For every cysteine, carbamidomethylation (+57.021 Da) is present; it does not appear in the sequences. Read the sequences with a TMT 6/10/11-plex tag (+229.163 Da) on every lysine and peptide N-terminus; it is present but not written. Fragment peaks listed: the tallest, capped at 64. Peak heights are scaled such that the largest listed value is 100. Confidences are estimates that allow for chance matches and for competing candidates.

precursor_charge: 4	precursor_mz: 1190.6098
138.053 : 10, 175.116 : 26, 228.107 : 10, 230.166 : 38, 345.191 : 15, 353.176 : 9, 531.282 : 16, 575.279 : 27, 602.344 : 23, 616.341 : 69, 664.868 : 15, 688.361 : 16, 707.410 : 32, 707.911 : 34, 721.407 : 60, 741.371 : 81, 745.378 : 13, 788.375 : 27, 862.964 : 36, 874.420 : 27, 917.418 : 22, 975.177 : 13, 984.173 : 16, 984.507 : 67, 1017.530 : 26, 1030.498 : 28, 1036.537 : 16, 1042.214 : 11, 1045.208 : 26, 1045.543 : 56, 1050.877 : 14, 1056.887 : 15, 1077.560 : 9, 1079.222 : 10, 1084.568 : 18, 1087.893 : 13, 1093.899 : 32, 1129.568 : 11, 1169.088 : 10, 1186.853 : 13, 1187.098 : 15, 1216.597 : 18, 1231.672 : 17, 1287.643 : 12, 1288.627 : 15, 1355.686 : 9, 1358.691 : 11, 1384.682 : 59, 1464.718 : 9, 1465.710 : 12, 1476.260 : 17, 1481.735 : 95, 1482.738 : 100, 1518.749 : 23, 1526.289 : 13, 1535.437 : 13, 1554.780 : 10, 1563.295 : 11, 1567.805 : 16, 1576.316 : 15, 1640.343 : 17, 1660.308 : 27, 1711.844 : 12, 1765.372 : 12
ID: DTELGEKPLPADASEQGRPSTAIQVTQPPASVLEQEQVER (firm)
PTMs: only the fixed ones
Theoretical neutral mass: 4758.4718 Da
Precursor error: -12.9 ppm
Intensity explained: 57%
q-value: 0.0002
From protein: Microtubule-associated protein 1A (Map1a, Q9QYR6)
Species: Mus musculus
Measured neutral mass: 4758.410 Da
Order not shown by the fragments: T2-E3, P10-D12, S14-Q24, V25-T26, Q35-E36, Q37-E39
Marked peaks: 175.12 is y1, 230.17 is cleaved tag, 345.19 is b1, 353.18 is int PPAS, 531.28 is y4, 575.28 is b3, 616.34 is b7^2, 664.87 is b8^2, 688.36 is b4, 721.41 is b9^2, 741.37 is y13^2, 745.38 is b5, 788.38 is y6, 862.96 is b12^2, 874.42 is b6, 917.42 is y7, 984.17 is b24^3, 1030.50 is y8, 1050.88 is b26^3, 1129.57 is y9, 1216.60 is y10, 1231.67 is b7, 1287.64 is y11, 1384.68 is y12, 1464.72 is y13-NH3, 1465.71 is y13-NH3 13C, 1481.74 is y13, 1482.74 is y27^2

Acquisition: The biological material was derived from Mus musculus. Conditions of this sample: run type: fraction series; material: striatum; mixed conditions: vehicle + L-dopa and sitagliptin + L-dopa; fraction: fraction 07. Protein digestion was performed with trypsin. The measurements used Orbitrap Exploris 240 as the mass spectrometer and HCD for fragmentation.